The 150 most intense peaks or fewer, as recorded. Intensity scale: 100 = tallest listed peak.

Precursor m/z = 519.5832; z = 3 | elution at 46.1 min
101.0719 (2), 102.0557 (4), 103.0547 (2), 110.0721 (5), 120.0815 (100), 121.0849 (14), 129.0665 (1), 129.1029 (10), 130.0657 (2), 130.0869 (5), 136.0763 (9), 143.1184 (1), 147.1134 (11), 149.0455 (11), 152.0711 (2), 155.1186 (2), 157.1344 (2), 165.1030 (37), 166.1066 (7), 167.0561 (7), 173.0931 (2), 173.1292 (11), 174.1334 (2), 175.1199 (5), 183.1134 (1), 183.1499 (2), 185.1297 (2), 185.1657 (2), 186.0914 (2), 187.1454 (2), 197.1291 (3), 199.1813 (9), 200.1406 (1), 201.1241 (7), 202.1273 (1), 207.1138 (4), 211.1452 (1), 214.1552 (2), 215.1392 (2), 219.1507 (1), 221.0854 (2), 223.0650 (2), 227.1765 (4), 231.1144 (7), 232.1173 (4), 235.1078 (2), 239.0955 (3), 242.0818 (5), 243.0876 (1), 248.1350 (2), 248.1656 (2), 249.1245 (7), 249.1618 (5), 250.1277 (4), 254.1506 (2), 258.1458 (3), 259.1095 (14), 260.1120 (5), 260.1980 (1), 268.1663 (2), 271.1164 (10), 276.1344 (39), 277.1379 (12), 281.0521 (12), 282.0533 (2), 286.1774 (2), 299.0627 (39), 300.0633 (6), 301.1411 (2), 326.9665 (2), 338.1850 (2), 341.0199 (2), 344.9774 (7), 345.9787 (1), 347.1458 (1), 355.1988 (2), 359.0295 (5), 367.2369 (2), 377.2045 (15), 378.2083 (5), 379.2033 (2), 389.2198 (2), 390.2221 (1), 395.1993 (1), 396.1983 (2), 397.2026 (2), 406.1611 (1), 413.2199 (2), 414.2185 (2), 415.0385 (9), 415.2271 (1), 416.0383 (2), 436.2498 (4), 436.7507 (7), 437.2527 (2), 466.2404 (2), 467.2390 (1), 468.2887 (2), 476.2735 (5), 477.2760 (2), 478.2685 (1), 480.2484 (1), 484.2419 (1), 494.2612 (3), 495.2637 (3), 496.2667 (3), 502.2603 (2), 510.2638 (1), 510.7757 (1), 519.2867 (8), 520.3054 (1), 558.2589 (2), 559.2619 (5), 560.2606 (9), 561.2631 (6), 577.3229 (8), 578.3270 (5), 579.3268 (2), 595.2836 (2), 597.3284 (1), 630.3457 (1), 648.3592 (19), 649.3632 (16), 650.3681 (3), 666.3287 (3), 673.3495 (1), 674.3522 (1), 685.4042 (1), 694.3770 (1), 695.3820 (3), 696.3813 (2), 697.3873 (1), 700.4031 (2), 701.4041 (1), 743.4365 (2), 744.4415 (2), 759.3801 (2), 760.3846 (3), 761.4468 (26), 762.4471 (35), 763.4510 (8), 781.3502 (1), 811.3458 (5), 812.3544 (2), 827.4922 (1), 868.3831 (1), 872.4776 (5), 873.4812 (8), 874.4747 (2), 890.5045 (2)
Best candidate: LLVTDM(+15.99)SDAEQYR (fairly confident, 90%)
PTMs: oxidation on M6; Formula: C65H105N17O25S; Precursor error: +5.7 ppm; Bonds covered: 8 of 12; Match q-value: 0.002; Source protein: Histone acetyltransferase type B catalytic subunit (HAT1, O14929); Location: 337-349; Species: Homo sapiens
Fragment assignments: 101.07 -> imm(Q), 102.06 -> imm(E), 136.08 -> imm(Y), 175.12 -> y1, 199.18 -> a2, 227.18 -> b2, 338.19 -> y2, 466.24 -> y3, 595.28 -> y4, 666.33 -> y5, 781.35 -> y6, 868.38 -> y7

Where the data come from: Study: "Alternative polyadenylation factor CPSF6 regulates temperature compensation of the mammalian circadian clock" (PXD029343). The origin of the sample is Homo sapiens. The study asks how knockdown of the polyadenylation factor CPSF6 alters temperature compensation of the circadian clock in human U-2 OS cells. Control (non-silencing shRNA) and CPSF6 knockdown cells were grown at 32, 37 and 39 °C in four replicates each. Proteomes were compared alongside 3′-end RNA-seq. Conditions of this sample: strain: U-2 OS; material: cells. The digestion used trypsin. Fragment spectra were generated by HCD and measured on Q Exactive HF.